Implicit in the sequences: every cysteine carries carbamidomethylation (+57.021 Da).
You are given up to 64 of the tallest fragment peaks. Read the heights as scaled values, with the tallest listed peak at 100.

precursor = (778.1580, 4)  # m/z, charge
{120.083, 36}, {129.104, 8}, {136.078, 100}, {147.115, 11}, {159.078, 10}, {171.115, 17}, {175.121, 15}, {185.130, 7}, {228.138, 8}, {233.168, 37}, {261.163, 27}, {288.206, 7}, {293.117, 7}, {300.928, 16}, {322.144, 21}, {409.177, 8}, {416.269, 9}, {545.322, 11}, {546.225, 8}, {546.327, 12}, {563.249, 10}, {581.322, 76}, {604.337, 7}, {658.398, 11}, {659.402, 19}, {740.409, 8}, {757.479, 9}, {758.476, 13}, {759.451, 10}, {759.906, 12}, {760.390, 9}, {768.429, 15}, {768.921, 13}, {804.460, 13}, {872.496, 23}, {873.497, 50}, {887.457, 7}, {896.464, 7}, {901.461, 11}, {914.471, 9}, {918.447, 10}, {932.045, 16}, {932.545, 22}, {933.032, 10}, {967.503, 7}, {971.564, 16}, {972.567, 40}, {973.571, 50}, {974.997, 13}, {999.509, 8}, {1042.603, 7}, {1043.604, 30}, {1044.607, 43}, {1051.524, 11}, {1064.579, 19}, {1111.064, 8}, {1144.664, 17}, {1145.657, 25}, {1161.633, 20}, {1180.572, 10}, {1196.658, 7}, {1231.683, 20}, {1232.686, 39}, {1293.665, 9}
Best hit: IGSYNLQILEDDRHFFPPYDASLVATK
Certainty: 90%
Modified residues: none | Molecular formula: C143H213N35O43 | Calculated mass: 3108.5557 Da | Precursor mass error: +15.2 ppm | Backbone bonds with an ion: 8 of 26 | Precursor neutral mass: 3108.603 Da
Labelled peaks:
{120.083, 36} <imm(F)>, {129.104, 8} <y1-H2O>, {136.078, 100} <imm(Y)>, {147.115, 11} <y1>, {159.078, 10} <n/a>, {171.115, 17} <b2>, {175.121, 15} <n/a>, {185.130, 7} <n/a>, {228.138, 8} <n/a>, {233.168, 37} <n/a>, {261.163, 27} <n/a>, {288.206, 7} <n/a>, {293.117, 7} <n/a>, {300.928, 16} <n/a>, {322.144, 21} <n/a>, {409.177, 8} <n/a>, {416.269, 9} <n/a>, {545.322, 11} <n/a>, {546.225, 8} <n/a>, {546.327, 12} <n/a>, {563.249, 10} <n/a>, {581.322, 76} <y11++>, {604.337, 7} <n/a>, {658.398, 11} <n/a>, {659.402, 19} <n/a>, {740.409, 8} <n/a>, {757.479, 9} <n/a>, {758.476, 13} <n/a>, {759.451, 10} <n/a>, {759.906, 12} <n/a>, {760.390, 9} <n/a>, {768.429, 15} <n/a>, {768.921, 13} <n/a>, {804.460, 13} <y8>, {872.496, 23} <n/a>, {873.497, 50} <n/a>, {887.457, 7} <n/a>, {896.464, 7} <n/a>, {901.461, 11} <b15++>, {914.471, 9} <n/a>, {918.447, 10} <n/a>, {932.045, 16} <n/a>, {932.545, 22} <n/a>, {933.032, 10} <n/a>, {967.503, 7} <n/a>, {971.564, 16} <n/a>, {972.567, 40} <n/a>, {973.571, 50} <n/a>, {974.997, 13} <b16++>, {999.509, 8} <y26+++>, {1042.603, 7} <n/a>, {1043.604, 30} <n/a>, {1044.607, 43} <n/a>, {1051.524, 11} <n/a>, {1064.579, 19} <y10>, {1111.064, 8} <y19++>, {1144.664, 17} <n/a>, {1145.657, 25} <n/a>, {1161.633, 20} <y11>, {1180.572, 10} <n/a>, {1196.658, 7} <n/a>, {1231.683, 20} <n/a>, {1232.686, 39} <n/a>, {1293.665, 9} <n/a>

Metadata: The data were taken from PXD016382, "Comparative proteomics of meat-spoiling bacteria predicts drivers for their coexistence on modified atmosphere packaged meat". Sample conditions: material: bacterial cells; medium: meat simulation medium; time: exponential growth phase. Protease used: trypsin. MS/MS on Q Exactive HF-X, fragmentation by HCD.